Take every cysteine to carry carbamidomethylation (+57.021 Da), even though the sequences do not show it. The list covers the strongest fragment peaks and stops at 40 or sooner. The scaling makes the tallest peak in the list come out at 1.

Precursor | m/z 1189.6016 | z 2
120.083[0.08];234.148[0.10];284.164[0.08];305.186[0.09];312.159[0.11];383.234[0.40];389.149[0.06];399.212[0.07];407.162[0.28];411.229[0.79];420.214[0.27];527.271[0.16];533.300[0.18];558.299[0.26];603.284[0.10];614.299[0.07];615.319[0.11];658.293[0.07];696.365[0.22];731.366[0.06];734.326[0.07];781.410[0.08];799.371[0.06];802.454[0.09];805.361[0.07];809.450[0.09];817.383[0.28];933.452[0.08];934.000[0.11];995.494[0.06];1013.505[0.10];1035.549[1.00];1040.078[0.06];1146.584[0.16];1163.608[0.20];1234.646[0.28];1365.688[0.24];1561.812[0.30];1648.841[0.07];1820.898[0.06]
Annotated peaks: 234.148 = y(2) +SK, 305.186 = y(3) +A, 420.214 = y(4) +D, 533.300 = y(5) +I, 696.365 = y(6) +Y, 809.450 = y(7) +L, 1035.549 = y(9) +PE, 1163.608 = y(10) +Q, 1234.646 = y(11) +A, 1365.688 = y(12) +M, 1561.812 = y(14) +PV, 781.410 = y(14)++, 1648.841 = y(15) +S, 1820.898 = y(17) +GD, 312.159 = b(3) +[Gln->pyro-Glu]-QSL, 411.229 = b(4) +V, 558.299 = b(5) +F, 615.319 = b(6) +G, 817.383 = b(8) +DS, 1013.505 = b(10) +PV, 1146.584 = y(10)-NH3, 799.371 = b(8)-H2O, 995.494 = b(10)-H2O, 284.164 = a(3), 383.234 = a(4), 399.212 = int PVMA, 407.162 = int FGDS, 527.271 = int PVMAQ, 731.366 = int PELYID, 120.083 = immonium F
Candidates:
- [Gln->pyro-Glu]-QSLVFGDSPVMAQPELYIDASK 99%
PTMs: cyclisation to pyroglutamate on the N-terminus; Theoretical neutral mass: 2377.1512 Da; Precursor mass error: +15.8 ppm; Protein match: NAD(P)H-dependent oxidoreductase (RAK27_02740, A0AAW9JMD9); Position in protein: 128-149; Taxon: Carnobacterium maltaromaticum; Order not shown by the fragments: Q1-L3, P9-V10, P14-E15, S21-K22

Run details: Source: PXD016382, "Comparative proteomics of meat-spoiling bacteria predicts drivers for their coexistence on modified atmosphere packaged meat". Conditions of this sample: material: bacterial cells; medium: meat simulation medium; time: exponential growth phase. Proteins were digested with trypsin. For these measurements the instrument was Q Exactive HF-X and fragmentation was done by HCD.